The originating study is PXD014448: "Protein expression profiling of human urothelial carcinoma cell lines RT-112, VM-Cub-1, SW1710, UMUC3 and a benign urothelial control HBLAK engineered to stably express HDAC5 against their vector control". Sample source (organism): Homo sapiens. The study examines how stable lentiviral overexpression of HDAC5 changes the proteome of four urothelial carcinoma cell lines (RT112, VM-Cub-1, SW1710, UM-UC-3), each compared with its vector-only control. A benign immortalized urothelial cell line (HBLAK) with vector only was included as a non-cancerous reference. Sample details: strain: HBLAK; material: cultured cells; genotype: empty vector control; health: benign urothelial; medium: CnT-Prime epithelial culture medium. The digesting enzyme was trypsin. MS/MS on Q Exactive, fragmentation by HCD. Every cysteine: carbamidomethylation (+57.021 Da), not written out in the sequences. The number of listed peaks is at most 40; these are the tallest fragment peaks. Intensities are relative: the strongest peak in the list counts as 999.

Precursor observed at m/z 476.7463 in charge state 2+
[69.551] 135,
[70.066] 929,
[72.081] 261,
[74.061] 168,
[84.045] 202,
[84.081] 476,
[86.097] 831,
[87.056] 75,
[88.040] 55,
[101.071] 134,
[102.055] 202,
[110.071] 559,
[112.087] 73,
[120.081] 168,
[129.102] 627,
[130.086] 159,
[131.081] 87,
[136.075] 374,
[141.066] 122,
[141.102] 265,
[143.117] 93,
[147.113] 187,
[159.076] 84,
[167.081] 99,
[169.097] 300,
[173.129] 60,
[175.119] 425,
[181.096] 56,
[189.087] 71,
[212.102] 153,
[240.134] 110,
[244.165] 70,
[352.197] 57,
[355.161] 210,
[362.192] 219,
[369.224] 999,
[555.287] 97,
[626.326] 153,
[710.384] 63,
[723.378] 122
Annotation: 369.224 y3, 70.066 immonium P, 175.119 y1, 362.192 y7^2, 355.161 internal PAAD, 626.326 y6, 212.102 b3-H2O, 141.066 b2-H2O, 723.378 y7, 240.134 internal APA, 555.287 y5, 131.081 a2, 159.076 b2, 112.087 immonium R-NH3, 352.197 y3-NH3, 88.040 immonium D
ID: ASAPAADPPR
Match probability: 0.99
Calculated monoisotopic mass: 951.4774 Da | Precursor error: +0.7 ppm | Bonds covered: 6 of 9 | Measured neutral mass: 951.478 Da | Order taken from the database: A1-S2, A6-D7